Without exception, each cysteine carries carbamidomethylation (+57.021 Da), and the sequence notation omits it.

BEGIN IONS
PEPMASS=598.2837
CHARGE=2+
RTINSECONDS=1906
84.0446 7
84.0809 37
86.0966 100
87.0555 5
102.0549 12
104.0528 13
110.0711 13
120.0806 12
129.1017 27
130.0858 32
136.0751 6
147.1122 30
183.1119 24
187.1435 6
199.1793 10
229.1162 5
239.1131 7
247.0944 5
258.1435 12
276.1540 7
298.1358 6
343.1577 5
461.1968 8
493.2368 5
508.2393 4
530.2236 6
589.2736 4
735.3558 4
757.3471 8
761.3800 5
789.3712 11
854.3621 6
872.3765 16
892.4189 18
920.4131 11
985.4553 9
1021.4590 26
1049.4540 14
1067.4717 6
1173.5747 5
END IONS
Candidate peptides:
  KHHEQEMEK (unlikely)
  KESM(+15.99)PSLMEK (unlikely)
Neutral mass: 1194.553 Da
Ions assigned, taking the likeliest candidate: imm. E-H2O (84.0446), imm. K-NH3 (84.0809), imm. E (102.0549), imm. M (104.0528), imm. H (110.0711), y1-H2O (129.1017), y1-NH3 (130.0858), y1 (147.1122), y2-H2O (258.1435), y2 (276.1540), precursor-H2O^2 (589.2736), a6 (761.3800), b6 (789.3712), a7 (892.4189), b7 (920.4131), a8 (1021.4590), b8 (1049.4540), y8 (1067.4717)

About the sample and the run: Enzymatic digestion was performed using trypsin. Which instrument and fragmentation? Q Exactive HF and HCD.